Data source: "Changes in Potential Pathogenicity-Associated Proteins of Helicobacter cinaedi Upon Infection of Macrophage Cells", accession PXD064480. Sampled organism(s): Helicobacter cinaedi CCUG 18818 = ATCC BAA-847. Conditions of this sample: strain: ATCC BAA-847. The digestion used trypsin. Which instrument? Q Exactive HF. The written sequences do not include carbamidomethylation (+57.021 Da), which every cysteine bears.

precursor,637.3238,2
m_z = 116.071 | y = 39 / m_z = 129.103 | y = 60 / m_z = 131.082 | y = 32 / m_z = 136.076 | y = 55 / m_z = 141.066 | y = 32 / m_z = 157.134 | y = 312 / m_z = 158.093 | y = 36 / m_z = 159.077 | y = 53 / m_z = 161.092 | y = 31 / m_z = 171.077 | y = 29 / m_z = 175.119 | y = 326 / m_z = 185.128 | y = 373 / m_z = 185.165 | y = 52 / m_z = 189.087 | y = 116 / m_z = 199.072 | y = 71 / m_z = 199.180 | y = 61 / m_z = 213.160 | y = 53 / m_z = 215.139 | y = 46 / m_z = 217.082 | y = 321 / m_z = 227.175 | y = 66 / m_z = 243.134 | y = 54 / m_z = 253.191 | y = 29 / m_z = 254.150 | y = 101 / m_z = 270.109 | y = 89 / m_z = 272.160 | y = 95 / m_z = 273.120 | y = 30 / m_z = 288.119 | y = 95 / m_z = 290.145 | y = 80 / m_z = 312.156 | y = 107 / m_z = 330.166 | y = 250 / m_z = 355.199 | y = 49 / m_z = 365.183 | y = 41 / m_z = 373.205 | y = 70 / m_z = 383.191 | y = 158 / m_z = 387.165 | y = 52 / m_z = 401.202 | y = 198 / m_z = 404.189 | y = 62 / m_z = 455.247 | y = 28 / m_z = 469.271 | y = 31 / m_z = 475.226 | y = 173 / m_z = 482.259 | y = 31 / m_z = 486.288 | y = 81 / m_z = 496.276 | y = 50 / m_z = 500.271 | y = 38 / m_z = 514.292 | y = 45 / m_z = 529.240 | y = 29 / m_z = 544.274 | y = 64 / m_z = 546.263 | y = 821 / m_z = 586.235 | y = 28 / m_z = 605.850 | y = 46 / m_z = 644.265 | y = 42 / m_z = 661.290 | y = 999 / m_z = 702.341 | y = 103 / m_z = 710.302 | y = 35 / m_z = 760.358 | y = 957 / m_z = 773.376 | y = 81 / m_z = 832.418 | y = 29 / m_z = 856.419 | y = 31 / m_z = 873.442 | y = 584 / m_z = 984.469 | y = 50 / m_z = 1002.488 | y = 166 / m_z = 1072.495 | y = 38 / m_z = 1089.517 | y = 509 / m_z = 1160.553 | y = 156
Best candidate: LASELVDAANDR (0.99)
Calculated monoisotopic mass: 1272.6310 Da
Precursor error: +1.6 ppm
Bonds covered: 11 of 11
Observed mass: 1272.633 Da
Fragment assignments: y6 661.290, y7 760.358, y5 546.263, y8 873.442, y10 1089.517, b2 185.128, y1 175.119, int(SE) 217.082, a2 157.134, int(SEL) 330.166, b4 401.202, y4 475.226, y9 1002.488, b4-H2O 383.191, y11 1160.553, int(SE-CO) 189.087, int(SEL-H2O) 312.156, b3-H2O 254.150, b3 272.160, int(ASE) 288.119, int(ASE-H2O) 270.109, y2 290.145, int(SE-H2O) 199.072, a4 373.205, y3 404.189, int(EL) 243.134, int(LV) 213.160, int(AS) 159.077, y3-NH3 387.165, int(LV-CO) 185.165, y9-H2O 984.469, b5-H2O 496.276, int(EL-CO) 215.139, b5 514.292, y6-NH3 644.265, y10-NH3 1072.495, y1-NH3 158.093, int(AS-H2O) 141.066, int(AS-CO) 131.082, y8-NH3 856.419, y2-NH3 273.120, y5-NH3 529.240